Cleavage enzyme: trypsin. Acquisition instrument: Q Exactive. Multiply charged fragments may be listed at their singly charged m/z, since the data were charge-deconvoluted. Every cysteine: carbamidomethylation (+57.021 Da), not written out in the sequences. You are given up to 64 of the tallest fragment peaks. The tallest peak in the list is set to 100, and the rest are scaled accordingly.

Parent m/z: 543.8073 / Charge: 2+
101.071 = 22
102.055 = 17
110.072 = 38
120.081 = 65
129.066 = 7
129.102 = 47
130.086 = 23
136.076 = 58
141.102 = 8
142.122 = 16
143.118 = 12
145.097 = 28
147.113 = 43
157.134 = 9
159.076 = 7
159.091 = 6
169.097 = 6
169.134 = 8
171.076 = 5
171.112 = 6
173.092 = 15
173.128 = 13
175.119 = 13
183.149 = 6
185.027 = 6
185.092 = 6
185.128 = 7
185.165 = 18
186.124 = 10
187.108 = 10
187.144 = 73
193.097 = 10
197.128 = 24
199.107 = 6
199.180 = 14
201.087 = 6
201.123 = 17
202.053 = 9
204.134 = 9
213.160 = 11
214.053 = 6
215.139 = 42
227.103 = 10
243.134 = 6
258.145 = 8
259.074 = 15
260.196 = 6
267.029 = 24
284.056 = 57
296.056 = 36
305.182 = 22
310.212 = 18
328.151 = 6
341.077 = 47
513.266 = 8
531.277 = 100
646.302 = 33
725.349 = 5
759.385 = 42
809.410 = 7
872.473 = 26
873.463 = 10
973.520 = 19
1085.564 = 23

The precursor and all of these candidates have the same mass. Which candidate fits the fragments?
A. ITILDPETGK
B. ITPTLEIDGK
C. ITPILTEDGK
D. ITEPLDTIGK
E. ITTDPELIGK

A, sequence ITILDPETGK. Matching b and y ions: 9 for A, 5 for B, 5 for C, 5 for D and 5 for E.

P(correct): 0.99
Marked peaks: y(1) = 147.113, y(2) = 204.134, y(3) = 305.182, y(5) = 531.277, y(6) = 646.302, y(7) = 759.385, y(8) = 872.473, y(9) = 973.520, b(2) = 215.139, y(1)-H2O = 129.102, y(1)-NH3 = 130.086, y(2)-H2O = 186.124, y(2)-NH3 = 187.108, y(5)-H2O = 513.266, b(2)-H2O = 197.128, b(3)-H2O = 310.212, a(2) = 187.144, int(PET) = 328.151, imm. E = 102.055